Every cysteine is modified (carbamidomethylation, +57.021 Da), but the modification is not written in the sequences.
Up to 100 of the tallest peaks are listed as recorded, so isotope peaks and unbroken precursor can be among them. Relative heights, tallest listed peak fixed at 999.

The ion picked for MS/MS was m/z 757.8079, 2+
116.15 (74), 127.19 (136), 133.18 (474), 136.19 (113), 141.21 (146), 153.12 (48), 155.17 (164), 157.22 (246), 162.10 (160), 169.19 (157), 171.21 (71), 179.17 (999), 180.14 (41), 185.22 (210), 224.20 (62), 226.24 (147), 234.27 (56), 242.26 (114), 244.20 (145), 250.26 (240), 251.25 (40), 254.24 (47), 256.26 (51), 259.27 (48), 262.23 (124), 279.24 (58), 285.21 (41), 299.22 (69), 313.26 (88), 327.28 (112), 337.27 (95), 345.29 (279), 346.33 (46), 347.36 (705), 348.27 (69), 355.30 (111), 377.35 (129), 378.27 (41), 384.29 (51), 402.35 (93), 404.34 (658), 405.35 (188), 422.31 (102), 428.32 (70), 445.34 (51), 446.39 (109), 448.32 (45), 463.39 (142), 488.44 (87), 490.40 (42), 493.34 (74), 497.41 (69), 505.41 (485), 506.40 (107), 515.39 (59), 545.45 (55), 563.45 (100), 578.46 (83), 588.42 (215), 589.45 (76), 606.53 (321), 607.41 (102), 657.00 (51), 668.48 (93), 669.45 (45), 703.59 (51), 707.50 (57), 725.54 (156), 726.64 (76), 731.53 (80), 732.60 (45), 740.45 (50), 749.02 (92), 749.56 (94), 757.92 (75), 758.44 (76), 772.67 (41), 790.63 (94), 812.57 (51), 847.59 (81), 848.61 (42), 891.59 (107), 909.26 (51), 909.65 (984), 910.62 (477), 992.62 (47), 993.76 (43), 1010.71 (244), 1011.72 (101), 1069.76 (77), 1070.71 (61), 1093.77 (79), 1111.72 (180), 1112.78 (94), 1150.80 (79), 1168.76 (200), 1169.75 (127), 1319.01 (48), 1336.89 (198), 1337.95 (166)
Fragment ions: 179.17 [y1 +C], 250.26 [y2 +A], 347.36 [y3 +P], 404.34 [y4 +G], 505.41 [y5 +T], 668.48 [y6 +Y], 725.54 [y7 +G], 812.57 [y8 +S], 909.65 [y9 +P], 1069.76 [y10 +C], 185.22 [b2 +AI], 345.29 [b3 +C], 446.39 [b4 +T], 606.53 [b5 +C], 703.59 [b6 +P], 790.63 [b7 +S], 847.59 [b8 +G], 1010.71 [b9 +Y], 1111.72 [b10 +T], 1168.76 [b11 +G], 1336.89 [b13 +PA], 707.50 [y7-H2O], 891.59 [y9-H2O], 327.28 [b3-H2O], 428.32 [b4-H2O], 588.42 [b5-H2O], 772.67 [b7-H2O], 992.62 [b9-H2O], 1093.77 [b10-H2O], 1150.80 [b11-H2O], 157.22 [a2], 578.46 [a5], 749.02 [p-H2O(2+)], 136.19 [imm. Y], 405.35 [y4 13C], 506.40 [y5 13C], 589.45 [b5-H2O 13C], 607.41 [b5 13C], 669.45 [y6 13C], 726.64 [y7 13C], 848.61 [b8 13C], 910.62 [y9 13C], 1011.72 [b9 13C], 1070.71 [y10 13C], 1112.78 [b10 13C], 1169.75 [b11 13C], 1337.95 [b13 13C]
Best candidate: AICTCPSGYTGPAC
Probability correct: 0.99
Close rivals: -
Modifications: only the fixed ones
Monoisotopic mass: 1513.6000 Da
Intensity explained: 67%
Neutral mass: 1513.601 Da
Cleavage: one end was not made by the enzyme
Residues the ladder does not order: A1-I2

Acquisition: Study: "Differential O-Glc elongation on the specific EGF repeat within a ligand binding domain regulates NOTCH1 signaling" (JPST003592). Organisms in this study: Homo sapiens and Mus musculus. Purified NOTCH extracellular EGF-repeat protein digested with protease (likely trypsin); glycopeptides analysed by nano-LC-MS/MS on an Orbitrap Fusion. Digestion was done with trypsin. Instrument: Orbitrap Fusion (fragmentation by HCD). Fragment m/z values are accurate only to about 0.5.